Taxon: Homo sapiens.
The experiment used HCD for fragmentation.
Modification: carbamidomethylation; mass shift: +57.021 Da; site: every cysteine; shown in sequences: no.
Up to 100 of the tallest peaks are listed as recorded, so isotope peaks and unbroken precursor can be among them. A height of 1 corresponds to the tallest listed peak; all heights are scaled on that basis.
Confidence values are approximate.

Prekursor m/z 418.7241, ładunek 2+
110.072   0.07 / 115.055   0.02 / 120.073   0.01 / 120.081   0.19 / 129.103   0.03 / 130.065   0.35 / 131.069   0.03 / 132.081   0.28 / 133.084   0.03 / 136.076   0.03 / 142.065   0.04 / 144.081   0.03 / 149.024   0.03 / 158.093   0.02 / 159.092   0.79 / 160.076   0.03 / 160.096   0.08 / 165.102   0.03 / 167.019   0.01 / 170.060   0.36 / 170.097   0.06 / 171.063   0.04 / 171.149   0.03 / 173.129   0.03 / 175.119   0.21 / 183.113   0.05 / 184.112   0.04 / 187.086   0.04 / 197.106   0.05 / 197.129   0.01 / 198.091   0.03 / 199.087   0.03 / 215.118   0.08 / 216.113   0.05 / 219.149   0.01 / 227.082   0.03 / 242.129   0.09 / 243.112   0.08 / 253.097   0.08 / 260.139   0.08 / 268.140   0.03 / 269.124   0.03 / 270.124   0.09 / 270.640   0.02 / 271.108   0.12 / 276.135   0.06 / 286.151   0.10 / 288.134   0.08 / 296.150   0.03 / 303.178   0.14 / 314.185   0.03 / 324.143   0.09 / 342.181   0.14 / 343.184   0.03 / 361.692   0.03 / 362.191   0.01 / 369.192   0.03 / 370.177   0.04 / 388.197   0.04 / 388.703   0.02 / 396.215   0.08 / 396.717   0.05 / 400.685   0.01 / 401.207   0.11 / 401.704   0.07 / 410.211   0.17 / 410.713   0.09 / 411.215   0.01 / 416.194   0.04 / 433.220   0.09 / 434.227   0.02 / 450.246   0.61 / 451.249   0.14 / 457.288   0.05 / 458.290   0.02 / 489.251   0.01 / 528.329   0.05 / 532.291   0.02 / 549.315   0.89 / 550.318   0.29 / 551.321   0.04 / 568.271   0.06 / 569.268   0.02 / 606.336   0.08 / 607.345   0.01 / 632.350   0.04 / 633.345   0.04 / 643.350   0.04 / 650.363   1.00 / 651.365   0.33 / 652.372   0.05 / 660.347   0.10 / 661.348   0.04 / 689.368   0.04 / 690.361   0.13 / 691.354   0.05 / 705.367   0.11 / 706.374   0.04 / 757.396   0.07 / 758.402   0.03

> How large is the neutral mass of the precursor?
It is 835.434 Da, since (m/z − 1.00728) × 2 gives that value.

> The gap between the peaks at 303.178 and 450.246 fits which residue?
The gap amounts to 147.068; the matching residue is phenylalanine (F) at residue mass 147.068.

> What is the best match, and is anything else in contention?
WTVFQR (confidence 0.99)

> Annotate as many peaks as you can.
120.081 imm. F | 158.093 y1-NH3 | 159.092 imm. W | 160.096 imm. W isotope | 175.119 y1 | 260.139 a2 | 270.124 b2-H2O | 276.135 FQ internal | 286.151 y2-NH3 | 288.134 b2 | 303.178 y2 | 369.192 b3-H2O | 410.211 precursor-NH3++ | 410.713 precursor-NH3++ isotope | 411.215 precursor-NH3++ 2nd isotope | 433.220 y3-NH3 | 434.227 y3-NH3 isotope | 450.246 y3 | 451.249 y3 isotope | 532.291 y4-NH3 | 549.315 y4 | 550.318 y4 isotope | 551.321 y4 2nd isotope | 632.350 y5-H2O | 650.363 y5 | 651.365 y5 isotope | 652.372 y5 2nd isotope

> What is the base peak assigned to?
The peak at m/z 650.363 is assigned to y5, which represents the last 5 residues (TVFQR), charge 1+.

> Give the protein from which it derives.
Fibrinogen C domain-containing protein 1 (FIBCD1, Q8N539), residues 282 to 287; number of other genes with the same peptide: 2.